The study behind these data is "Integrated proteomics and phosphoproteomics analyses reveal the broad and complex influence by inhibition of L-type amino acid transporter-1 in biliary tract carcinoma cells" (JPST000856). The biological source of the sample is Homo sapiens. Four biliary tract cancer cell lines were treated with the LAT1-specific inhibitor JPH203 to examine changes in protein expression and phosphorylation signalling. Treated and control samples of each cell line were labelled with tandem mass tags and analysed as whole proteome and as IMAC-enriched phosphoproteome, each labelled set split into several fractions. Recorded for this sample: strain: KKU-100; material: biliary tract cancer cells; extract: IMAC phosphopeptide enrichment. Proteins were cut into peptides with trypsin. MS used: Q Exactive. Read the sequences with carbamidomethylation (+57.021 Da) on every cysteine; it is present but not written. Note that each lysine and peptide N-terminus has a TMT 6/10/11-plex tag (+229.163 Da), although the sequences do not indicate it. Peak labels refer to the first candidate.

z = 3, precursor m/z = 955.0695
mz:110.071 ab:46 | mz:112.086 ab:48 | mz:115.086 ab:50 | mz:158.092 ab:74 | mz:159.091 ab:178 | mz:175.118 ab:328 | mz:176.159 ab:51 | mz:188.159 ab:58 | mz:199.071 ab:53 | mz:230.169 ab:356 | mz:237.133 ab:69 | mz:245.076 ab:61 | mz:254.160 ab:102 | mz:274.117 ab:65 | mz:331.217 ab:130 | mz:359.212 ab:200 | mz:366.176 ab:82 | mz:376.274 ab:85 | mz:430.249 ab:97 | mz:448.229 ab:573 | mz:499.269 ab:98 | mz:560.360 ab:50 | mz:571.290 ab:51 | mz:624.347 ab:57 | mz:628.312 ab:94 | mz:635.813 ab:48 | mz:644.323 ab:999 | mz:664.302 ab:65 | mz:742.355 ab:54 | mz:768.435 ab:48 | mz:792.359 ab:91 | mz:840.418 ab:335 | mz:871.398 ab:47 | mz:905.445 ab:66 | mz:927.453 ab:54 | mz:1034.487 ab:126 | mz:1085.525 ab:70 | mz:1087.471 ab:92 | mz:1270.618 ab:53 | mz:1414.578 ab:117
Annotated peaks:
175.12: y1+
448.23: y3+
664.30: y5+
792.36: y6+
905.45: y7+
1034.49: y8+
644.32: y10++
359.21: b1+
430.25: b2+
158.09: y1-NH3+
1270.62: y10-NH3+
635.81: y10-NH3++
499.27: b3-H3PO4+
628.31: b4-H3PO4+
742.36: b5-H3PO4+
871.40: b6-H3PO4+
1087.47: b8-H3PO4+
331.22: a1+
245.08: internal-ED
254.16: internal-PR
274.12: internal-SW
624.35: internal-PREIQ
112.09: imm. R-NH3
159.09: imm. W
230.17: tag ion
Assignment: EAS(ph)ENETDM(ox)EDPREIQTDSWR, 0.95
Theoretical neutral mass: 2862.1854 Da; Error: +0.4 ppm; Matched intensity: 77%; Bond coverage: 9 of 20; Protein's organism: Homo sapiens; Neutral mass: 2862.187 Da; Residues the ladder does not order: S3-D11, P12-R13, T17-D18, S19-W20